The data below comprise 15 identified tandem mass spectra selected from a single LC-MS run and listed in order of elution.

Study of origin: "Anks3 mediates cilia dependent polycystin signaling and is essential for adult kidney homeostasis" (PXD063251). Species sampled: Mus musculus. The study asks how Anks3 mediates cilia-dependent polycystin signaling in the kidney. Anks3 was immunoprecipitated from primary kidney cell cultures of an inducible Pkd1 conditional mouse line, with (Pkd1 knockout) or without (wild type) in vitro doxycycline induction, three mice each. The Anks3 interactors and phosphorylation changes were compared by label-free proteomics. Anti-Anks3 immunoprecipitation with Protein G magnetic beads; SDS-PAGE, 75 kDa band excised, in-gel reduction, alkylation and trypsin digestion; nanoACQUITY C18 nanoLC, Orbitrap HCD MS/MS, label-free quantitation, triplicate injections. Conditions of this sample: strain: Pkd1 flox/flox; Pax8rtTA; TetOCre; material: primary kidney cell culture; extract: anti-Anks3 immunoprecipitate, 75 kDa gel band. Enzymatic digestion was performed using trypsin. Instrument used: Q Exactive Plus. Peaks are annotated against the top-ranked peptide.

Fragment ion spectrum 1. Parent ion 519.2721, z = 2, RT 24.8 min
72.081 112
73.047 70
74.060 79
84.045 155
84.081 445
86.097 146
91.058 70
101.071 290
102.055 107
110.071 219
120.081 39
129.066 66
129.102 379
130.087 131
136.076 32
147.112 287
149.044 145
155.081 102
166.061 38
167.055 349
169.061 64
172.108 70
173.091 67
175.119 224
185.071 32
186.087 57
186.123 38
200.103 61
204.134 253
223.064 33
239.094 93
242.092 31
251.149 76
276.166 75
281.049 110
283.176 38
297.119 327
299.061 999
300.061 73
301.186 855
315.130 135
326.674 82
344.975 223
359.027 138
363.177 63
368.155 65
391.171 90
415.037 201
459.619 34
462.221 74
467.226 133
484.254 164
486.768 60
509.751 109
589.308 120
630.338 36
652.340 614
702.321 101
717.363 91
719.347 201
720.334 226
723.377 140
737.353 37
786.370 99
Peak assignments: imm T at 74.060 | imm Q-NH3 at 84.045 | imm K-NH3 at 84.081 | imm L/I at 86.097 | a1 at 101.071 | imm H at 110.071 | y1-H2O at 129.102 | y1-NH3 at 130.087 | y1 at 147.112 | a2 at 172.108 | y2-H2O at 186.123 | b2 at 200.103 | y2 at 204.134 | y3-H2O at 283.176 | y3 at 301.186 | b4-NH3 at 391.171 | internal HTLD at 467.226 | y6 at 630.338 | b7-H2O at 719.347 | b7-NH3 at 720.334 | b7 at 737.353
Candidates:
  QAAHTLDPGK - confident, 99%
Bond coverage: 5 of 9
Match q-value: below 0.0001
Neutral mass: 1036.530 Da

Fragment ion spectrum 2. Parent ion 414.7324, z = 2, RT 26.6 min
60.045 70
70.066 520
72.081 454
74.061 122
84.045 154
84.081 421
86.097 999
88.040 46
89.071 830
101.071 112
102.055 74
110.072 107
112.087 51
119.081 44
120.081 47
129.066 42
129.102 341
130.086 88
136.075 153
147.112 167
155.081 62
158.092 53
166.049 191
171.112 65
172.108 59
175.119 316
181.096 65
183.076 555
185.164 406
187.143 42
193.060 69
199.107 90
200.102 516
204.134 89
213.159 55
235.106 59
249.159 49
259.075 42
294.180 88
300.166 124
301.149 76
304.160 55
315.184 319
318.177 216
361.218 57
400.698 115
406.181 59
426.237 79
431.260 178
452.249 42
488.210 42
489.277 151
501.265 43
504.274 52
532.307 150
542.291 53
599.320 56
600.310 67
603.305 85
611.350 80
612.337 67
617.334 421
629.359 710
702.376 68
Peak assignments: imm P at 70.066 | imm T at 74.061 | imm Q-NH3 at 84.045 | imm K-NH3 at 84.081 | imm L/I at 86.097 | imm Q at 101.071 | y1-H2O at 129.102 | y1-NH3 at 130.086 | y1 at 147.112 | internal PT-CO at 171.112 | a2 at 172.108 | internal PT-H2O at 181.096 | b2-NH3 at 183.076 | internal PT at 199.107 | b2 at 200.102 | y2 at 204.134 | y3-H2O at 300.166 | y3-NH3 at 301.149 | y6^2 at 315.184 | y3 at 318.177 | internal PTLN at 426.237 | y4 at 431.260 | y5 at 532.307 | y6-H2O at 611.350 | y6-NH3 at 612.337 | y6 at 629.359
Candidates:
  AQPTLNGK - confident, 99%
Bond coverage: 6 of 7
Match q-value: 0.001
Neutral mass: 827.450 Da

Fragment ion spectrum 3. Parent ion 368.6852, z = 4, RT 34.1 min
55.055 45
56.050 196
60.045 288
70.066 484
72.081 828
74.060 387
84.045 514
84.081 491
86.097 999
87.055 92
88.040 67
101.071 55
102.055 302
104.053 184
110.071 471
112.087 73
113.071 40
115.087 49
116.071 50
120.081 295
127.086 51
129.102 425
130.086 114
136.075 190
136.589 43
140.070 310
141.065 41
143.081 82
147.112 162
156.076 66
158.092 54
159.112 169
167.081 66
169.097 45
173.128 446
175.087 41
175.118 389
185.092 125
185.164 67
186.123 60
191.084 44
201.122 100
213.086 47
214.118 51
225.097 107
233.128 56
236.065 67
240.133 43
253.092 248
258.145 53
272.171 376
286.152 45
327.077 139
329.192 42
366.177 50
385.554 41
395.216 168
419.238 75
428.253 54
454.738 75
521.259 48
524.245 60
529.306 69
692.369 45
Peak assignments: imm S at 60.045 | imm P at 70.066 | imm T at 74.060 | imm E-H2O at 84.045 | imm K-NH3 at 84.081 | imm L/I at 86.097 | imm D at 88.040 | a1 at 102.055 | imm H at 110.071 | imm R-NH3 at 112.087 | imm Y at 136.075 | y2^2 at 136.589 | y1-NH3 at 158.092 | y1 at 175.118 | b2-H2O at 213.086 | y2 at 272.171 | internal LDH at 366.177 | y6^2 at 395.216 | y7-H2O^2 at 454.738 | y8^2 at 521.259 | y4 at 529.306 | y5 at 692.369
Candidates:
  ETSLDHPYEKPR - confident, 99%
Bond coverage: 6 of 11
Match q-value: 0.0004
Neutral mass: 1470.712 Da

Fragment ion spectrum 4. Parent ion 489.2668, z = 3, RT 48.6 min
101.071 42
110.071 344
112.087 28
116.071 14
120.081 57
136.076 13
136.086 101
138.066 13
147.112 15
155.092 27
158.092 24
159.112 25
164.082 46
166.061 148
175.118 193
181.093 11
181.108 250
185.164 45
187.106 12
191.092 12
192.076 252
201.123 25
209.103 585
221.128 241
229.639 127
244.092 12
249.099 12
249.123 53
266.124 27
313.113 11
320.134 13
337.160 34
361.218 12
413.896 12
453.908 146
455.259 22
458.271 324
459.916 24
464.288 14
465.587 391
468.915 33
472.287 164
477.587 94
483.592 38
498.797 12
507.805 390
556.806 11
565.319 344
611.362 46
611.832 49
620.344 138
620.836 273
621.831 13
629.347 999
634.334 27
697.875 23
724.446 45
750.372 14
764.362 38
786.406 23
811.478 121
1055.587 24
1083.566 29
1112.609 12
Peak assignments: imm Q at 101.071 | imm H at 110.071 | imm R-NH3 at 112.087 | y1-NH3 at 158.092 | internal SV-CO at 159.112 | y1 at 175.118 | a2 at 181.108 | internal SV at 187.106 | b2-H2O at 191.092 | internal SL at 201.123 | b2 at 209.103 | internal QD at 244.092 | internal HQ at 266.124 | b3-NH3 at 320.134 | b3 at 337.160 | y4-NH3 at 455.259 | y8^2 at 464.288 | y12^3 at 465.587 | y4 at 472.287 | precursor-NH3^3 at 483.592 | y9-H2O^2 at 498.797 | y9^2 at 507.805 | y10-NH3^2 at 556.806 | y10^2 at 565.319 | y5-NH3 at 611.362 | y11-H2O^2 at 620.344 | y11-NH3^2 at 620.836 | y11^2 at 629.347 | y12^2 at 697.875 | y6-NH3 at 724.446 | y7-NH3 at 811.478 | y10-NH3 at 1112.609
Candidates:
  AHQDSVSLRPSIR - confident, 99%
Bond coverage: 7 of 12
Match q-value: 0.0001
Neutral mass: 1464.779 Da

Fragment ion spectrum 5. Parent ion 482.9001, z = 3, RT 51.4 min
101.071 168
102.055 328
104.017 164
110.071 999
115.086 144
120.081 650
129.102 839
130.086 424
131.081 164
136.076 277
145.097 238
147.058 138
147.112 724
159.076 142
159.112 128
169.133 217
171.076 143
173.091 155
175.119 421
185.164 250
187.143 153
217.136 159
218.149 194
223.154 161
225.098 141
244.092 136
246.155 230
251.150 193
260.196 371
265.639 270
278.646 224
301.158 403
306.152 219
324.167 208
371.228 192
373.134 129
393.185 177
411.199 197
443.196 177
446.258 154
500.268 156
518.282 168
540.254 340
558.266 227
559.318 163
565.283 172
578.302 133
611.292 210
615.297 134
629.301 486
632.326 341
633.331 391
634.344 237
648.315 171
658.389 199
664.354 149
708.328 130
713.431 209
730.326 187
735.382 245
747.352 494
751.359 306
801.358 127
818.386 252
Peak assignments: imm E at 102.055 | imm H at 110.071 | imm F at 120.081 | y1-H2O at 129.102 | y1-NH3 at 130.086 | y1 at 147.112 | a2 at 159.112 | internal HS at 225.098 | internal NE at 244.092 | y2 at 260.196 | b3-H2O at 306.152 | b3 at 324.167 | y3-H2O at 371.228 | internal NEE at 373.134 | b4-H2O at 393.185 | b4 at 411.199 | y4-H2O at 500.268 | y4 at 518.282 | b5-H2O at 540.254 | b5 at 558.266 | b6-H2O at 611.292 | y5-NH3 at 615.297 | b6 at 629.301 | y5 at 632.326 | y6-NH3 at 730.326 | y6 at 747.352 | y7-NH3 at 801.358 | y7 at 818.386
Candidates:
  SVHSFAADNEELK - confident, 99%
Bond coverage: 9 of 12
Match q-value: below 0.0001
Neutral mass: 1445.678 Da

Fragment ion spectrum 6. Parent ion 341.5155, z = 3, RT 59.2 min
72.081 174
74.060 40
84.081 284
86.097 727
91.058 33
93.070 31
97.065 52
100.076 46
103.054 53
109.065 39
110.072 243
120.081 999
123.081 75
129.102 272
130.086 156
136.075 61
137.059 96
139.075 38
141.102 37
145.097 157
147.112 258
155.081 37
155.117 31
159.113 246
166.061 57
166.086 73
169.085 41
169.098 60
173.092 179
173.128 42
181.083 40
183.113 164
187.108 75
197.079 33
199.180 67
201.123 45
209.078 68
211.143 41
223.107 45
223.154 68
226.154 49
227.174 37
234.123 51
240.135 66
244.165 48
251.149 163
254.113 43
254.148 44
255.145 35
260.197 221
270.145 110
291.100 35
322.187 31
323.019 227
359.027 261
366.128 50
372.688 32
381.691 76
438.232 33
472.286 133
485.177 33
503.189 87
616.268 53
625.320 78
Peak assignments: y1^2 at 74.060 | imm K-NH3 at 84.081 | imm L/I at 86.097 | imm H at 110.072 | imm F at 120.081 | y1-H2O at 129.102 | y1-NH3 at 130.086 | imm Y at 136.075 | y1 at 147.112 | internal LH-CO at 223.154 | b4-H2O^2 at 234.123 | internal LH at 251.149 | y2 at 260.197 | internal SYD at 366.128 | y6-H2O^2 at 372.688 | y6^2 at 381.691 | y7^2 at 438.232 | internal HSYD at 503.189 | y5 at 625.320
Candidates:
  FLHSYDLK - confident, 99%
Bond coverage: 5 of 7
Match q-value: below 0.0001
Neutral mass: 1021.525 Da

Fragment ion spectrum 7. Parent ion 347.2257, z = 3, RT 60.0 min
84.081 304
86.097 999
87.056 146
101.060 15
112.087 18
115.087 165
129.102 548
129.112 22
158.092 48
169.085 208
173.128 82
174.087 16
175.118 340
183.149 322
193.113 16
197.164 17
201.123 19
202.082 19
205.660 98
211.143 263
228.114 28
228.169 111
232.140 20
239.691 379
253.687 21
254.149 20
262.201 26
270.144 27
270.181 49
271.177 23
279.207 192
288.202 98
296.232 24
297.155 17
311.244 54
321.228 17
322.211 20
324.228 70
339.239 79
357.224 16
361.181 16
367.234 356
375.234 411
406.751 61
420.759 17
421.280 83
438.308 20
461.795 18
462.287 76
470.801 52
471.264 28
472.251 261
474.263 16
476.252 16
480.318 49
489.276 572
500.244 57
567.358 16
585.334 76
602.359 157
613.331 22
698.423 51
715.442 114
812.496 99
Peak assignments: imm K-NH3 at 84.081 | imm L/I at 86.097 | imm N at 87.056 | imm R-NH3 at 112.087 | imm R at 129.112 | y1-NH3 at 158.092 | internal SI-CO at 173.128 | internal NS-CO at 174.087 | y1 at 175.118 | internal SI at 201.123 | internal NS at 202.082 | b2-NH3 at 211.143 | b2 at 228.169 | y2-NH3 at 271.177 | y2 at 288.202 | internal PLL at 324.228 | internal KPL at 339.239 | y3-H2O at 357.224 | y3 at 375.234 | y7^2 at 406.751 | b4-NH3 at 421.280 | b4 at 438.308 | y8-H2O^2 at 461.795 | y8-NH3^2 at 462.287 | y8^2 at 470.801 | y4-H2O at 471.264 | y4-NH3 at 472.251 | y4 at 489.276 | y5-NH3 at 585.334 | y5 at 602.359 | y6-NH3 at 698.423 | y6 at 715.442 | y7 at 812.496
Candidates:
  VKPLLNSIR - confident, 99%
Bond coverage: 8 of 8
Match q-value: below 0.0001
Neutral mass: 1038.655 Da

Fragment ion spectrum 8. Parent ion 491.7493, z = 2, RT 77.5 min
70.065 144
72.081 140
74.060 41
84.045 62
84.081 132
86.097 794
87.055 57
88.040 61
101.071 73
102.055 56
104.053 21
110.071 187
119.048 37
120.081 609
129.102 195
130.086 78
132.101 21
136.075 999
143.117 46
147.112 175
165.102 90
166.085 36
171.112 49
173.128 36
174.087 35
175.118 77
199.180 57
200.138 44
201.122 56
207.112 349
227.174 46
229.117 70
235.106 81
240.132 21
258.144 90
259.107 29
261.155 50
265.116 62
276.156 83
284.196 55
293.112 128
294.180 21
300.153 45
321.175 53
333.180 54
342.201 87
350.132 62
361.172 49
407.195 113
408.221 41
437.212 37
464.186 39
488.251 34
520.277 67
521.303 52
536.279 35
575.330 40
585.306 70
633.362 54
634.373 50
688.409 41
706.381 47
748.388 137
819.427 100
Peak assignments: imm E-H2O at 84.045 | imm K-NH3 at 84.081 | imm L/I at 86.097 | imm D at 88.040 | imm E at 102.055 | imm M at 104.053 | y1-H2O at 129.102 | y1-NH3 at 130.086 | imm Y at 136.075 | y1 at 147.112 | internal LL-CO at 199.180 | internal DL-CO at 201.122 | a2 at 207.112 | internal LL at 227.174 | internal DL at 229.117 | b2 at 235.106 | y2-H2O at 258.144 | y2 at 276.156 | internal ADL at 300.153 | internal DLL at 342.201 | b3 at 350.132 | y3 at 407.195 | y4 at 520.277 | y5 at 633.362 | y6 at 748.388 | y7 at 819.427
Candidates:
  YADLLMEK - confident, 99%
Bond coverage: 7 of 7
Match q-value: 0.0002
Neutral mass: 981.484 Da

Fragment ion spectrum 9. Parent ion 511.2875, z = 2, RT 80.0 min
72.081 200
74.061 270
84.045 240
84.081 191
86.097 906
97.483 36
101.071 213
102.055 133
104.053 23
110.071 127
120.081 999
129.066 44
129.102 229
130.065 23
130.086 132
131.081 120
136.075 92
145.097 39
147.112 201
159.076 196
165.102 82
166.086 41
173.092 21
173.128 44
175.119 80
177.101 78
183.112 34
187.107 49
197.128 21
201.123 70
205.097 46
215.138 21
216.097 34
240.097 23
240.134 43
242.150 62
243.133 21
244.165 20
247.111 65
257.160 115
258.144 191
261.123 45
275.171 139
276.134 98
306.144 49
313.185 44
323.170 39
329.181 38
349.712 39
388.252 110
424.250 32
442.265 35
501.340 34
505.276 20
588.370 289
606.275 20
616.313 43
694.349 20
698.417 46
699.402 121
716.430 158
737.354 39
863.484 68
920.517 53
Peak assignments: a1 at 74.061 | imm Q-NH3 at 84.045 | imm K-NH3 at 84.081 | imm L/I at 86.097 | imm Q at 101.071 | imm F at 120.081 | y1-H2O at 129.102 | y1-NH3 at 130.086 | a2 at 131.081 | y1 at 147.112 | b2 at 159.076 | internal SL-CO at 173.128 | internal GF-CO at 177.101 | internal SL-H2O at 183.112 | internal SL at 201.123 | internal GF at 205.097 | internal QS at 216.097 | internal IQ at 242.150 | y2-H2O at 257.160 | y2-NH3 at 258.144 | y2 at 275.171 | internal FQ at 276.134 | b3 at 306.144 | internal QSL at 329.181 | y6-H2O^2 at 349.712 | y3 at 388.252 | internal QSLI at 442.265 | y4 at 501.340 | y5 at 588.370 | b6-H2O at 616.313 | y6-H2O at 698.417 | y6-NH3 at 699.402 | y6 at 716.430 | y8 at 920.517
Candidates:
  TGFQSLIQK - confident, 99%
Bond coverage: 8 of 8
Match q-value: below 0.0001
Neutral mass: 1020.560 Da

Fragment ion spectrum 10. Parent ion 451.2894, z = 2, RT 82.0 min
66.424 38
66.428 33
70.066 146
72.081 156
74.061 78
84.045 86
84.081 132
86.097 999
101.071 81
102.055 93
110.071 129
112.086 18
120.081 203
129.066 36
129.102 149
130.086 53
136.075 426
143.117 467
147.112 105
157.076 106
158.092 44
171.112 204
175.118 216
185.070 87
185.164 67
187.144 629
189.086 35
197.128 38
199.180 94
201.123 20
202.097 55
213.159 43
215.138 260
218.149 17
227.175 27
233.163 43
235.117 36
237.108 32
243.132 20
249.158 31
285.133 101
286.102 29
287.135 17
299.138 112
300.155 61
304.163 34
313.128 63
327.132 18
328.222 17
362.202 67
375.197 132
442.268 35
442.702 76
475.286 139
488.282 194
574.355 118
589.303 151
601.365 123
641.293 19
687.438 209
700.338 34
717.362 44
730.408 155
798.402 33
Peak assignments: imm V at 72.081 | a1 at 74.061 | imm K-NH3 at 84.081 | imm L/I at 86.097 | y1-H2O at 129.102 | y1-NH3 at 130.086 | y1 at 147.112 | a2 at 187.144 | b2-H2O at 197.128 | y2-NH3 at 201.123 | b2 at 215.138 | y2 at 218.149 | b3 at 328.222 | y4 at 362.202 | y5 at 475.286 | y6 at 574.355 | y7 at 687.438
Candidates:
  TLLVLGSAK - confident, 99%
Bond coverage: 6 of 8
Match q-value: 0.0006
Neutral mass: 900.564 Da

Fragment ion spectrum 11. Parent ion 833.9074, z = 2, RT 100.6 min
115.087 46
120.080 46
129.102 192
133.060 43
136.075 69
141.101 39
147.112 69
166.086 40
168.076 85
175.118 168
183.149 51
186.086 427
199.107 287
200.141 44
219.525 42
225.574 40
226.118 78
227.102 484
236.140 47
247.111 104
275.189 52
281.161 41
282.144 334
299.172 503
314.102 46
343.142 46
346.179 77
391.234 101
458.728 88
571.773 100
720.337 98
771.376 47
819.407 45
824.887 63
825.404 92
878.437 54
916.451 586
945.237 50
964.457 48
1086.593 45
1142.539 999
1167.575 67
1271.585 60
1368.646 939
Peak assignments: b2-H2O at 168.076 | y1 at 175.118 | b2 at 186.086 | internal PE-CO at 199.107 | internal PE at 227.102 | b3-H2O at 281.161 | b3-NH3 at 282.144 | b3 at 299.172 | y7^2 at 458.728 | y9^2 at 571.773 | y5 at 720.337 | y6 at 819.407 | precursor-H2O^2 at 824.887 | precursor-NH3^2 at 825.404 | y7 at 916.451 | y9 at 1142.539 | y10 at 1271.585 | y11 at 1368.646
Candidates:
  QGLPEPEPVWTEER - confident, 99%
Bond coverage: 8 of 13
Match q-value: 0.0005
Neutral mass: 1665.800 Da

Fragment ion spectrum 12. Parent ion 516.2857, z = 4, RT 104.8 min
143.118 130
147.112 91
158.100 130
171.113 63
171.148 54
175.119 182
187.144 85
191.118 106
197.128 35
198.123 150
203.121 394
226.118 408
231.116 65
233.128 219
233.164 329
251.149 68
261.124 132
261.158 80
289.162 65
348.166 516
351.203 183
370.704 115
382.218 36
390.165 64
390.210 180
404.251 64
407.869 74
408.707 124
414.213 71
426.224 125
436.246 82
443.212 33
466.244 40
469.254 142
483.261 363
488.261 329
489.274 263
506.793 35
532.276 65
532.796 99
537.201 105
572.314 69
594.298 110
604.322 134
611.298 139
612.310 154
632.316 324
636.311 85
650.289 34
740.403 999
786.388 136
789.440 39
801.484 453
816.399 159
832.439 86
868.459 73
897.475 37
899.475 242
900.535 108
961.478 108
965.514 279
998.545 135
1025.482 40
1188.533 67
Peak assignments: y1 at 147.112 | a2 at 191.118 | y6^2 at 370.704 | internal PQR at 382.218 | internal LHY at 414.213 | y7-NH3^2 at 426.224 | b4 at 469.254 | y8^2 at 483.261 | y9^2 at 532.796 | internal PQRPD at 594.298 | a5 at 604.322 | b5 at 632.316 | y6 at 740.403 | b7 at 786.388 | y7 at 868.459 | b8 at 899.475 | y8 at 965.514 | b9 at 998.545
Candidates:
  AFLHYPGLVVPQPQRPDK - confident, 99%
Bond coverage: 9 of 17
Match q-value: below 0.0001
Neutral mass: 2061.114 Da
Looks chimeric with: IFPYEM[Oxidation]LM[Oxidation]VTNR, 3+, precursor 515.92. Ions: y1 at 175.119 | b2 at 261.158 | y2 at 289.162 | y3 at 390.210 | y4 at 489.274 | y5 at 636.311 | y9 at 1188.533

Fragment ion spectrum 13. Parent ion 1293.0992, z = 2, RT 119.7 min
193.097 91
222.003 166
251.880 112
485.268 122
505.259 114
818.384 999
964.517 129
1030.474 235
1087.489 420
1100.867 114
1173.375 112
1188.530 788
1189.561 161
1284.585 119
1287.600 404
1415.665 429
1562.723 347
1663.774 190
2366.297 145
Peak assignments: a2 at 193.097 | y5 at 505.259 | y8 at 818.384 | y10 at 1030.474 | y11 at 1087.489 | y12 at 1188.530 | precursor-NH3^2 at 1284.585 | y13 at 1287.600 | y15 at 1415.665 | y16 at 1562.723 | y17 at 1663.774
Candidates:
  GYEASVDSLTFGAVTGPDPSEEAGTK - fairly confident, 90%
Bond coverage: 9 of 25
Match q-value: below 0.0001
Neutral mass: 2584.184 Da

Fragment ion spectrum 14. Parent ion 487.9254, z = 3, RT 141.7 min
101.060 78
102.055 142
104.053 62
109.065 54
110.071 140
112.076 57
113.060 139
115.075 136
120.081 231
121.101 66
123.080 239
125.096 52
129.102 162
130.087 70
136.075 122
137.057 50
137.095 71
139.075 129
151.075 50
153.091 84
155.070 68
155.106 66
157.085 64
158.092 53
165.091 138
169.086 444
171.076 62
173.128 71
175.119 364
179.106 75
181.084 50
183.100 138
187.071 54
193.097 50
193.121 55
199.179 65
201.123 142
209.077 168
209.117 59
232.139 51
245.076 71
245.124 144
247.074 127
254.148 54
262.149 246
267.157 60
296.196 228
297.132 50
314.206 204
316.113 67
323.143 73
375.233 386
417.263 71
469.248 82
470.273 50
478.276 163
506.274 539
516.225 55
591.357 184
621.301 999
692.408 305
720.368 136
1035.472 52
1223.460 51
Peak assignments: imm E at 102.055 | imm M at 104.053 | y1-NH3 at 158.092 | a2 at 173.128 | y1 at 175.119 | internal AD at 187.071 | b2 at 201.123 | internal DE at 245.076 | y2-NH3 at 245.124 | internal DM at 247.074 | y2 at 262.149 | b3-H2O at 296.196 | b3 at 314.206 | internal ADE at 316.113 | y3 at 375.233 | y4 at 506.274 | y5 at 621.301 | y6 at 720.368 | y9 at 1035.472
Candidates:
  LSLLADEVDMLSR - confident, 99%
Bond coverage: 9 of 12
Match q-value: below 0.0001
Neutral mass: 1460.754 Da

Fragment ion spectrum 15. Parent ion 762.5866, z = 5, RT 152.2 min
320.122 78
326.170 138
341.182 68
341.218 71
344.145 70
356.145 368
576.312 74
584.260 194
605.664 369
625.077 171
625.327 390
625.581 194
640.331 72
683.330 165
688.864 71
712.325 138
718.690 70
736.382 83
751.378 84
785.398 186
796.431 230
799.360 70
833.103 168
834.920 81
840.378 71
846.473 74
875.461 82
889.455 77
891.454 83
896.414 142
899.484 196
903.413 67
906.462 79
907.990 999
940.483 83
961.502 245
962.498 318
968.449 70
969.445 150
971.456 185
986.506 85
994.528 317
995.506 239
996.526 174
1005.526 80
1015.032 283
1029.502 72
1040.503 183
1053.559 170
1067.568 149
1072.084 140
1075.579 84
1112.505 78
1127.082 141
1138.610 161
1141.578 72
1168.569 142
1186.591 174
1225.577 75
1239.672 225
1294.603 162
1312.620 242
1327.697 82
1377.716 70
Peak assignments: internal PLD at 326.170 | internal PEE at 356.145 | internal PLDLH at 576.312 | internal PEELD at 584.260 | y17^3 at 605.664 | internal PEELDV at 683.330 | y13^2 at 688.864 | y7 at 796.431 | b7 at 799.360 | y23^3 at 833.103 | y17-NH3^2 at 899.484 | y17^2 at 907.990 | b9 at 969.445 | y19^2 at 1015.032 | b10 at 1040.503 | y10 at 1067.568 | y21-H2O^2 at 1127.082 | y11 at 1138.610 | b11 at 1168.569 | b12 at 1225.577 | y12 at 1239.672 | b13-H2O at 1294.603 | b13 at 1312.620
Candidates:
  SLSMWHGLGAQGSPEELDVPLDLHTAASIGQHEVVK - fairly confident, 90%
Bond coverage: 13 of 35
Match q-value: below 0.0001
Neutral mass: 3807.897 Da